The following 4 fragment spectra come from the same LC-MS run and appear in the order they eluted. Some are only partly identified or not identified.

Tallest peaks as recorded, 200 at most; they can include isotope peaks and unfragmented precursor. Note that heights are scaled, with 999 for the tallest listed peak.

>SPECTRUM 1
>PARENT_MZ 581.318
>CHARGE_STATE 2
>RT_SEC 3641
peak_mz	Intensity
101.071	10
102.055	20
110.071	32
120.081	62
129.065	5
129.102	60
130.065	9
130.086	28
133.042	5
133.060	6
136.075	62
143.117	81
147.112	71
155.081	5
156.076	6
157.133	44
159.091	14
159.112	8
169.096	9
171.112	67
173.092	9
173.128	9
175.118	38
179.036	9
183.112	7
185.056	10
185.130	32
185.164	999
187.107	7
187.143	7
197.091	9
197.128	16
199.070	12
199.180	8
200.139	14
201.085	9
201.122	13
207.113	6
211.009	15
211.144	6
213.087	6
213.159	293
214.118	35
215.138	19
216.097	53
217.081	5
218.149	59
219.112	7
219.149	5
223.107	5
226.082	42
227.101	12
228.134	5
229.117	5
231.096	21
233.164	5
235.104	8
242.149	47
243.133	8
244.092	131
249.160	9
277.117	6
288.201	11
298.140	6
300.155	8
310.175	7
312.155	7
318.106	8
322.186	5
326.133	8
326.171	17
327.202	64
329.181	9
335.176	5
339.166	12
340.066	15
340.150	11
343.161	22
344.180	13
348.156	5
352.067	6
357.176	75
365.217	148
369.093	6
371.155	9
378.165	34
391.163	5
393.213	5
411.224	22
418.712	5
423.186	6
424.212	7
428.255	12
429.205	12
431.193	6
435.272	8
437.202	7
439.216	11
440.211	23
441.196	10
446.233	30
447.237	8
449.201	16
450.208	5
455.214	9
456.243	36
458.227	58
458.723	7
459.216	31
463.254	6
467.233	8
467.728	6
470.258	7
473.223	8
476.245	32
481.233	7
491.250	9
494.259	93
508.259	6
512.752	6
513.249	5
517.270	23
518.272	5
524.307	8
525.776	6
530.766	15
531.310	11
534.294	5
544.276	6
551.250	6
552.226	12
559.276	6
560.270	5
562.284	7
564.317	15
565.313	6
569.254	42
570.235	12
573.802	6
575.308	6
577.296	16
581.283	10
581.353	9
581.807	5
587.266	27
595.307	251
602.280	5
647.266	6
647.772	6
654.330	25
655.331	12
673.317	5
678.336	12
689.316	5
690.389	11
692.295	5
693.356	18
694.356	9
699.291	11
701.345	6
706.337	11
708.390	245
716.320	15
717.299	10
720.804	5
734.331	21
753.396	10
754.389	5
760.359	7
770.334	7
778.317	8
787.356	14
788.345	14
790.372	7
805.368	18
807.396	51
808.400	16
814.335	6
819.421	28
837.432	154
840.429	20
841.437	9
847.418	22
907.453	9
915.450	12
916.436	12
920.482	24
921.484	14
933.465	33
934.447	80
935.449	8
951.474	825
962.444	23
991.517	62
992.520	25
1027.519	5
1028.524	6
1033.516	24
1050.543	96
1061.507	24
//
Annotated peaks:
175.118,y1 +R
288.201,y2 +L
435.272,y3 +F
564.317,y4 +E
693.356,y5 +E
807.396,y6 +N
920.482,y7 +L
991.517,y8 +A
171.112,b2 +AV
242.149,b3 +A
790.372,y6-NH3
143.117,a2
102.055,imm. E
120.081,imm. F
694.356,y5 M+1
808.400,y6 M+1
921.484,y7 M+1
992.520,y8 M+1
Match: AVALNEEFLR (very likely)
Modified residues: none
Bonds covered: 8 of 9
Measured neutral mass: 1160.621 Da

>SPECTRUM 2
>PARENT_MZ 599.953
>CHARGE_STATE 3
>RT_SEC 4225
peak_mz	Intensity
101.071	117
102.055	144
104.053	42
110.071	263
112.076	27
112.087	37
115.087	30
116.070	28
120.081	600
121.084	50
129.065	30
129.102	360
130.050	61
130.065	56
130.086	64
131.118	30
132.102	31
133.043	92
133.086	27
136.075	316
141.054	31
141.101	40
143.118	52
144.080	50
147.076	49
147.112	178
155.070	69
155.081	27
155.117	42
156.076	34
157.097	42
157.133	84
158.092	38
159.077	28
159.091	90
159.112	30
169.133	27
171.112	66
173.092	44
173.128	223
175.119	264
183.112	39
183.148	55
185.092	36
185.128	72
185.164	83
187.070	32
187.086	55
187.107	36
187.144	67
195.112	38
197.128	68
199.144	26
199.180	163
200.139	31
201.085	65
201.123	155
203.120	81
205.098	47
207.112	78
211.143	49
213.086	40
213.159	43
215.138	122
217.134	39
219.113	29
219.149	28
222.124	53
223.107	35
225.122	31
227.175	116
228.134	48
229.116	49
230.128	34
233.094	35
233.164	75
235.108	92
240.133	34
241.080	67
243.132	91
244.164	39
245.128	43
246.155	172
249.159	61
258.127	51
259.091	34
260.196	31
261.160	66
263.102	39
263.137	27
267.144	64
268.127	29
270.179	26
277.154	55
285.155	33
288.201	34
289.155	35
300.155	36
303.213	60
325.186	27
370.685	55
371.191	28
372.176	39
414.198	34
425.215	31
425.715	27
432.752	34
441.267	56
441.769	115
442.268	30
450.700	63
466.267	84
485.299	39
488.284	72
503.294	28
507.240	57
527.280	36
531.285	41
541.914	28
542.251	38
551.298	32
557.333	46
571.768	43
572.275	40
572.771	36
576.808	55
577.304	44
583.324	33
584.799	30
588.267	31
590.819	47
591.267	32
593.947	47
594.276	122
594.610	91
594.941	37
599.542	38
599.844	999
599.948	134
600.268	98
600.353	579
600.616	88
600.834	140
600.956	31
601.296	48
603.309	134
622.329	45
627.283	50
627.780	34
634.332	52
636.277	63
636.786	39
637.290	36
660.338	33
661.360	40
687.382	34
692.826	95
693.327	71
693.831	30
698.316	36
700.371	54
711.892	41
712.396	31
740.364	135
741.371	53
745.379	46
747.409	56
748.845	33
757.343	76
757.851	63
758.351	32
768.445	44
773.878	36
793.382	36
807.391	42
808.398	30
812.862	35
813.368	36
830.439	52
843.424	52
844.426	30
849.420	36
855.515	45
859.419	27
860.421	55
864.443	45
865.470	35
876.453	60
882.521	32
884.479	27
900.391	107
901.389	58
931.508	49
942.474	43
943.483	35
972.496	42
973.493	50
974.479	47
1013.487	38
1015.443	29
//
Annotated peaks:
175.119,y1 +R
246.155,y2 +A
488.284,y4 +LE
603.309,y5 +D
740.364,y6 +H
370.685,y6^2
900.391,y7 +C[Carbamidomethyl]
450.700,y7^2
1013.487,y8 +I
507.240,y8^2
571.768,y9^2 +E
636.277,y10^2 +E
692.826,y11^2 +L
757.343,y12^2 +E
285.155,b2 +K[Formyl]Q
414.198,b3 +E
527.280,b4 +L
158.092,y1-NH3
627.283,y10-H2O^2
748.845,y12-NH3^2
812.862,y13-NH3^2
267.144,b2-H2O
268.127,b2-NH3
129.102,a1
593.947,precursor-H2O^3
594.276,precursor-NH3^3
599.948,precursor^3
371.191,int. QEL
372.176,int. ELE
101.071,imm. Q
102.055,imm. E
110.071,imm. H
112.087,imm. R-NH3
133.043,imm. C(cam)
594.610,precursor-NH3^3 M+1
594.941,precursor-NH3^3 M+2
627.780,y10-H2O^2 M+1
693.327,y11^2 M+1
693.831,y11^2 M+2
741.371,y6 M+1
757.851,y12^2 M+1
758.351,y12^2 M+2
813.368,y13-NH3^2 M+1
901.389,y7 M+1
Match: K[Formyl]QELEEIC[Carbamidomethyl]HDLEAR (toss-up); [Formyl]-KQELEEIC[Carbamidomethyl]HDLEAR (long shot)
The site of the modification is ambiguous.
Measured neutral mass: 1796.837 Da

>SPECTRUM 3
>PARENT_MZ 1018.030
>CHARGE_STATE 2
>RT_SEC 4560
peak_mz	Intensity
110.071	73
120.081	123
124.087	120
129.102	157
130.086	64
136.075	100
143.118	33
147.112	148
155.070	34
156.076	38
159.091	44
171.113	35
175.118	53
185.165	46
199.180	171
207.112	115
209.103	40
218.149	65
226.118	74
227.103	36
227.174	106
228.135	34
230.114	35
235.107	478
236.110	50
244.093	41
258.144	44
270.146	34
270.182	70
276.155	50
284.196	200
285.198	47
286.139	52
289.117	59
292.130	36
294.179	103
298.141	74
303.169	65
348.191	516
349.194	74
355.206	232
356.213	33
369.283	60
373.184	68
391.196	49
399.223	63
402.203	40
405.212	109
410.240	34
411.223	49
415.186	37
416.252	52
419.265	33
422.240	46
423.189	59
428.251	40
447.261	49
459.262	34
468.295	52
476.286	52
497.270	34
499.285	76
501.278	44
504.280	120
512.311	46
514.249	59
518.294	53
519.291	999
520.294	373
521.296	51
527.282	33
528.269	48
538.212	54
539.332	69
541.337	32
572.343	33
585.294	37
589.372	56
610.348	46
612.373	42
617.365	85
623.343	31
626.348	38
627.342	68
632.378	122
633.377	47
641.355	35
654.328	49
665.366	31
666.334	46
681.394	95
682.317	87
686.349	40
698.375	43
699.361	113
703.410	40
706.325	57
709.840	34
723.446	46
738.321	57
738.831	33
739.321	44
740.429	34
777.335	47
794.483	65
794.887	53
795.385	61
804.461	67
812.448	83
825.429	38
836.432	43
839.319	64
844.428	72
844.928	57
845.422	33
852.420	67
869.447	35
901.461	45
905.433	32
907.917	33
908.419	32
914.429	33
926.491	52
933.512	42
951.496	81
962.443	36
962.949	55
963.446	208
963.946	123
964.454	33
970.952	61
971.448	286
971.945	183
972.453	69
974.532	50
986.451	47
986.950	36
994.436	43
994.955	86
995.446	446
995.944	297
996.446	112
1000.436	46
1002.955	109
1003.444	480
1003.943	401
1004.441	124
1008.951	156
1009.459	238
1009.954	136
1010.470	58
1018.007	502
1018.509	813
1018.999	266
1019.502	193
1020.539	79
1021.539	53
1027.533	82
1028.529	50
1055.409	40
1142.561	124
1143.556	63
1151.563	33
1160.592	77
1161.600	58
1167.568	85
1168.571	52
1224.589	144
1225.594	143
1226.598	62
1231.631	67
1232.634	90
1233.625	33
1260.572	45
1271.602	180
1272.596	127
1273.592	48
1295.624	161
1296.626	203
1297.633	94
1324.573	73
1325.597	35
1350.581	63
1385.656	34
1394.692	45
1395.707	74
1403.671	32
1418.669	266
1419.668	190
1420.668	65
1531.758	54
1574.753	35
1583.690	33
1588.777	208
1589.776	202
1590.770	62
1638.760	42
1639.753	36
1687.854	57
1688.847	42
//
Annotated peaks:
147.112,y1 +K
294.179,y2 +F
422.240,y4 +GA
519.291,y5 +P
632.378,y6 +L
703.410,y7 +A
804.461,y8 +T
1020.539,y10 +SE
1167.568,y11 +M[Oxidation]
1224.589,y12 +G
1295.624,y13 +A
1394.692,y14 +V
227.174,b2 +II
284.196,b3 +G
512.311,b5 +LD
129.102,y1-H2O
130.086,y1-NH3
348.191,y3-NH3
405.212,y4-NH3
1160.592,y12-CH4SO
1231.631,y13-CH4SO
623.343,b6-NH3
1385.656,b14-NH3
199.180,a2
226.118,int. PGA
228.135,int. VAG
286.139,int. GLD
373.184,int. PGAF
399.223,int. IGLD
120.081,imm. F
285.198,b3 M+1
349.194,y3-NH3 M+1
520.294,y5 M+1
521.296,y5 M+2
633.377,y6 M+1
1021.539,y10 M+1
1161.600,y12-CH4SO M+1
1168.571,y11 M+1
1225.594,y12 M+1
1226.598,y12 M+2
1232.634,y13-CH4SO M+1
1296.626,y13 M+1
1297.633,y13 M+2
Match: IIGLDQVAGM[Oxidation]SETALPGAFK at M+1 (very likely)
Modified residues: oxidation on M10
Bonds covered: 15 of 19
Measured neutral mass: 2034.045 Da (M+1 peak)

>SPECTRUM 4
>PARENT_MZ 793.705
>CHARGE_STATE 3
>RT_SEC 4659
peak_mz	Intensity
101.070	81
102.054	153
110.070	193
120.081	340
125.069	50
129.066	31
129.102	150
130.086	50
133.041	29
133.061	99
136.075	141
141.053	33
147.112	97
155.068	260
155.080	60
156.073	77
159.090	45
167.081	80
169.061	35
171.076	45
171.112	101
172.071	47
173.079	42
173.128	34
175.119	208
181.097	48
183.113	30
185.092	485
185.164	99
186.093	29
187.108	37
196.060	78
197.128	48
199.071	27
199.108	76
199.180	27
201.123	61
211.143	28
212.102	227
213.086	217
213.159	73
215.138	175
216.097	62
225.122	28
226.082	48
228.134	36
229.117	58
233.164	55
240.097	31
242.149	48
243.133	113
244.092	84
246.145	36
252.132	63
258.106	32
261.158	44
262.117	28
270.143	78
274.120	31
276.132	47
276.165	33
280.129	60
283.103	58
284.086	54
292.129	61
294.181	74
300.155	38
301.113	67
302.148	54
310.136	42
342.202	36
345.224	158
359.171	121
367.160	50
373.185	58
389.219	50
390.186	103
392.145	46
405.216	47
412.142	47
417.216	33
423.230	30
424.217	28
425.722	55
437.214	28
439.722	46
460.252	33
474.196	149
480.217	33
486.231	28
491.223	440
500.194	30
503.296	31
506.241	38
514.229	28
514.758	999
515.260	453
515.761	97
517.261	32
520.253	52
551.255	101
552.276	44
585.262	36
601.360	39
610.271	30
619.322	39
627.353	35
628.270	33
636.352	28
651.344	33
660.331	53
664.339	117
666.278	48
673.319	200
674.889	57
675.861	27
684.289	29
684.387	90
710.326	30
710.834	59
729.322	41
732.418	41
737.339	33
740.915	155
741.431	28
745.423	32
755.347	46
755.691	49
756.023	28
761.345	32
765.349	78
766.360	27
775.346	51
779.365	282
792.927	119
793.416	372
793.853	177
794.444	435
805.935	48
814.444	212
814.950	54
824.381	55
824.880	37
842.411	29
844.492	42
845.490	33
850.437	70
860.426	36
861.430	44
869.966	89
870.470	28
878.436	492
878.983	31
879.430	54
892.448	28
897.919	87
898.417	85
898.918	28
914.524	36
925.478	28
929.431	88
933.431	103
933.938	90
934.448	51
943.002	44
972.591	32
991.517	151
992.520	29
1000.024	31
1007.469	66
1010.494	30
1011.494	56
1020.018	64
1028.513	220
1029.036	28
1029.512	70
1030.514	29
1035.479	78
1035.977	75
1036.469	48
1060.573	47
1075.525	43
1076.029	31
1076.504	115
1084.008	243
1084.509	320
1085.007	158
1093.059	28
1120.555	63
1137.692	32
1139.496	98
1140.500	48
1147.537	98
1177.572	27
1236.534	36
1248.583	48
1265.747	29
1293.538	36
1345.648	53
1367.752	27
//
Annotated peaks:
175.119,y1 +R
345.224,y3 +AV
460.252,y4 +D
660.331,y6 +AE
775.346,y7 +D
1028.513,y9 +PR
514.758,y9^2
710.326,y12^2 +FED
824.381,y14^2 +VE
897.919,y15^2 +F
933.431,y16^2 +A
1035.479,y18^2 +GF
1084.008,y19^2 +P
212.102,b2 +NP
1010.494,y9-H2O
1011.494,y9-NH3
506.241,y9-NH3^2
292.129,b3-NH3
252.132,int. PPG
276.132,int. GFA
302.148,int. PGF
373.185,int. PGFA
392.145,int. FED
520.253,int. PGFAF
619.322,int. PGFAFV
684.289,int. PRDAED
102.054,imm. E
120.081,imm. F
515.260,y9^2 M+1
515.761,y9^2 M+2
710.834,y12^2 M+1
824.880,y14^2 M+1
898.417,y15^2 M+1
898.918,y15^2 M+2
933.938,y16^2 M+1
1029.512,y9 M+1
1030.514,y9 M+2
1035.977,y18^2 M+1
1084.509,y19^2 M+1
1085.007,y19^2 M+2
Match: NPPGFAFVEFEDPRDAEDAVR at M+1 (toss-up); N[Deamidated]PPGFAFVEFEDPRDAEDAVR (toss-up)
Deamidation and a 13C precursor both add about 1 Da.
Measured neutral mass: 2378.093 Da (M+1 peak)

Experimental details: Source species: Homo sapiens. Sample details: material: cells; treatment: bait: FLAG-S-USP46; extract: tandem affinity purification (anti-FLAG then S-protein). For digestion, trypsin was used. The mass spectrometer used was Q Exactive, with HCD as the fragmentation method.